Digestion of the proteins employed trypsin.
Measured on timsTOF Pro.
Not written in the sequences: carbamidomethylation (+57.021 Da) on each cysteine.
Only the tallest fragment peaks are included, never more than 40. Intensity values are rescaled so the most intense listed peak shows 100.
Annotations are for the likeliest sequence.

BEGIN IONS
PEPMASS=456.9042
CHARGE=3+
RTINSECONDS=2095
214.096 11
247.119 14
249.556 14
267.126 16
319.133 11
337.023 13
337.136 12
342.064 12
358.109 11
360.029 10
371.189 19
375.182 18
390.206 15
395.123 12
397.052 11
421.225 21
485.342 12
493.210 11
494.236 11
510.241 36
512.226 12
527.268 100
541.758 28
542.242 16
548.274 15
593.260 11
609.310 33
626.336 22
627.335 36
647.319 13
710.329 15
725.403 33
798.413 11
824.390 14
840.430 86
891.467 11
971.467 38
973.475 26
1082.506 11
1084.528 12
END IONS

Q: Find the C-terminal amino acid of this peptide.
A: Arginine, i.e. R.

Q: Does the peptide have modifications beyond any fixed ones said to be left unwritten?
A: No modification to report.

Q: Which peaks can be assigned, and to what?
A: 390.206 -> y3 +QSR, 527.268 -> y4 +H, 626.336 -> y5 +V, 725.403 -> y6 +V, 840.430 -> y7 +D, 971.467 -> y8 +M, 510.241 -> y4-17, 609.310 -> y5-17, 1082.506 -> y9-17, 541.758 -> y9-17(2+)

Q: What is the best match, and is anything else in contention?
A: VGLQMDVVHQSR
Conf.: 99%
Alternative assignments: none found

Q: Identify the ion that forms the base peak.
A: That's y4 at m/z 527.268, in other words the last 4 residues (HQSR), charge 1+.

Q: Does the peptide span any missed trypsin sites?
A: Zero.